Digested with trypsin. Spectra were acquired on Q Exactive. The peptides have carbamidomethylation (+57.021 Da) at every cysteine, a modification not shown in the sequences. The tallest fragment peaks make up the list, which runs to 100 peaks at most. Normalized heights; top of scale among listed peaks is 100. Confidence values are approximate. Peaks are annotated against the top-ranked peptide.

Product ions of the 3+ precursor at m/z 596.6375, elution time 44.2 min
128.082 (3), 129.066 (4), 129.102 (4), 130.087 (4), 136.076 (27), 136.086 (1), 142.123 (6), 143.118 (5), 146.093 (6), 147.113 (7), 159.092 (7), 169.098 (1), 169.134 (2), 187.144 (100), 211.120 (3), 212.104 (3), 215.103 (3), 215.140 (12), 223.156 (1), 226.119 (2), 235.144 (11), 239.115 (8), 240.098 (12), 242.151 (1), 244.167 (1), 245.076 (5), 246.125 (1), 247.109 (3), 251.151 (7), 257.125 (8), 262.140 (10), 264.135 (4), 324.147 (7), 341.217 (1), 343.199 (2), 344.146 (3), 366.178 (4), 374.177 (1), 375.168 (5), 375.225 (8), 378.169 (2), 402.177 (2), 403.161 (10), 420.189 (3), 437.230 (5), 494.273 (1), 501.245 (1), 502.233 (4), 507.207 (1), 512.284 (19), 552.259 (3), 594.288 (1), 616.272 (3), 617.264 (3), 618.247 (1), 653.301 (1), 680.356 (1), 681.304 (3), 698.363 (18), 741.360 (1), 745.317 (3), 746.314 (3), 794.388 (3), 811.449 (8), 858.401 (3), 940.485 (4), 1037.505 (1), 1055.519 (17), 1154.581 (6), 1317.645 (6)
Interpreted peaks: 147.11 = y1 +K | 262.14 = y2 +D | 375.23 = y3 +L | 512.28 = y4 +H | 698.36 = y5 +W | 811.45 = y6 +I | 940.49 = y7 +E | 1055.52 = y8 +D | 1154.58 = y9 +V | 1317.65 = y10 +Y | 215.14 = b2 +TI | 343.20 = b3 +Q | 129.10 = y1-H2O | 130.09 = y1-NH3 | 494.27 = y4-H2O | 680.36 = y5-H2O | 1037.51 = y8-H2O | 187.14 = a2 | 215.10 = internal VD | 223.16 = internal HL-CO | 242.15 = internal IQ | 245.08 = internal DE | 251.15 = internal HL | 257.13 = internal QQ | 324.15 = internal WH | 344.15 = internal VDE | 366.18 = internal HLD | 378.17 = internal YVD | 420.19 = internal QQY | 437.23 = internal IWH | 507.21 = internal YVDE | 552.26 = internal WHLD | 136.08 = immonium Y | 159.09 = immonium W
Candidates: {"TIQQYVDEIWHLDK": "99%"}
Formula: C82H122N20O25
Theoretical neutral mass: 1786.8890 Da
Bonds covered: 12 of 13